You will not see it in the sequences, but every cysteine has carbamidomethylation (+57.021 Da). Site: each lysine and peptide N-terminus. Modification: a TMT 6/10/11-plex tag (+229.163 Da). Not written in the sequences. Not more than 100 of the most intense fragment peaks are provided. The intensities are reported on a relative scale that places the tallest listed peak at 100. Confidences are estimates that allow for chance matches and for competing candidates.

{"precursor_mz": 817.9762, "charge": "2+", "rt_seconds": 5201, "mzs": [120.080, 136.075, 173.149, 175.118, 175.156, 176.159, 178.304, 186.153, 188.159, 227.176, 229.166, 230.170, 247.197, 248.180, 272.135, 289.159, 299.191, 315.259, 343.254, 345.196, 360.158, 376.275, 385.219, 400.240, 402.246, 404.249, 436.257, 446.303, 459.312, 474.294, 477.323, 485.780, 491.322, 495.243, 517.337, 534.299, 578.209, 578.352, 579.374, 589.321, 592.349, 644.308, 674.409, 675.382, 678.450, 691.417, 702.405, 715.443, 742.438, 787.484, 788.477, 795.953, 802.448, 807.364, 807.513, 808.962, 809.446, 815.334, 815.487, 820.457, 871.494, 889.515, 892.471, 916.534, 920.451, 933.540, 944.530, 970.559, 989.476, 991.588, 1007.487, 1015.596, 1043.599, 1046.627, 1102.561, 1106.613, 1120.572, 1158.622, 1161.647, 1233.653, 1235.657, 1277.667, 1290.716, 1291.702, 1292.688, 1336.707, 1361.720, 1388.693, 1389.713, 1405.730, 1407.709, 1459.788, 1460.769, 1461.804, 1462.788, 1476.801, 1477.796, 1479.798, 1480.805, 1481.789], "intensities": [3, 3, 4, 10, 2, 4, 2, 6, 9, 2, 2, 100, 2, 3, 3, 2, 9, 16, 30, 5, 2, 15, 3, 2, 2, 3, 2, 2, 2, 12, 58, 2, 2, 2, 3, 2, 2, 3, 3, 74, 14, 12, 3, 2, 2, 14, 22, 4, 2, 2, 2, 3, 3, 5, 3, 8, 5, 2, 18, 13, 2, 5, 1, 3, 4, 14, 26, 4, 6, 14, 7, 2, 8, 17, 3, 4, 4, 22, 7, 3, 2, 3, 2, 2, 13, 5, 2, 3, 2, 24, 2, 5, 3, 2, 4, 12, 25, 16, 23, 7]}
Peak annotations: y1 (376.275); y2 (477.323); y3 (592.349); y4 (691.417); y5 (820.457); y6 (933.540); y7 (1046.627); y8 (1161.647); y9 (1292.688); b1 (343.254); b2 (474.294); b3 (589.321); b4 (702.405); b5 (815.487); b6 (944.530); b7 (1043.599); b8 (1158.622); y2-H2O (459.312); y5-H2O (802.448); a1 (315.259); a2 (446.303); a4 (674.409); a6 (916.534); a7 (1015.596); prec-H2O 2+ (808.962); internal IL (227.176); internal MDI (360.158); whole tag (230.170)
Putative IDs: {"LMDILEVDTK": "99%"}
PTMs: only the fixed ones
Calculated mass: 1633.9366 Da
Mass error: +0.7 ppm
Explained intensity: 60%
Bond coverage: 9 of 9
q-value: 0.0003
Neutral mass: 1633.938 Da
Order not fixed by the main ion series: none

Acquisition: The study's record names Homo sapiens and Mus musculus. The sample: method: TMT isobaric labelling, high pH reversed-phase fractionation, nanoLC-MS/MS DDA; fraction: fraction 3. enzyme=trypsin. Precursors were fragmented using HCD.